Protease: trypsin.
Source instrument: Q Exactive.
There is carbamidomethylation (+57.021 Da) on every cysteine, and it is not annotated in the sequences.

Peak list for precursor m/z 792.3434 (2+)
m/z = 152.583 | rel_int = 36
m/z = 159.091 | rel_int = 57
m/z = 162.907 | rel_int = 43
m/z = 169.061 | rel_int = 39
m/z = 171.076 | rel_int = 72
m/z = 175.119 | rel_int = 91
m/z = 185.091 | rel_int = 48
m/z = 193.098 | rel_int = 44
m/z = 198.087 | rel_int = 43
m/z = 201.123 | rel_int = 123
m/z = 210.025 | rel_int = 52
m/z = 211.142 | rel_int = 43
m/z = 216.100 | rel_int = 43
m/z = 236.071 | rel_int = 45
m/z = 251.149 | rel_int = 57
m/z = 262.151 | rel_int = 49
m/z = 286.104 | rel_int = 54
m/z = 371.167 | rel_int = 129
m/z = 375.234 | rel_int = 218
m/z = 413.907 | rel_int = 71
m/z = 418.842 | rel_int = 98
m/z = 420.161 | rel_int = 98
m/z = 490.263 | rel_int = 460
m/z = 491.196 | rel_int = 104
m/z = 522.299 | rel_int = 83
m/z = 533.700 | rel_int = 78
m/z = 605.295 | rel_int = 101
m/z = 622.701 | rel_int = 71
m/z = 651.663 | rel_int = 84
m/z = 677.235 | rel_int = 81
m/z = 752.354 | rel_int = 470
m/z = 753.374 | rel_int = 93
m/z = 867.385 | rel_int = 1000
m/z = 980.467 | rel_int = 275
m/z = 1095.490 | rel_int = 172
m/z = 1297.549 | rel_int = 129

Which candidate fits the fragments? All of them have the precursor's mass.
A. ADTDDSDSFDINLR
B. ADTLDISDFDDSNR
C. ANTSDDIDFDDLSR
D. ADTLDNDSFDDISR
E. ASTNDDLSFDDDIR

Candidate C: ANTSDDIDFDDLSR.

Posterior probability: 99%
Ions assigned: {"y7": 867.385, "y6": 752.354, "y4": 490.263, "y8": 980.467, "y3": 375.234, "y9": 1095.490, "y11": 1297.549, "int(LS)": 201.123, "y5": 605.295, "y1": 175.119, "y2": 262.151, "b2-NH3": 169.061}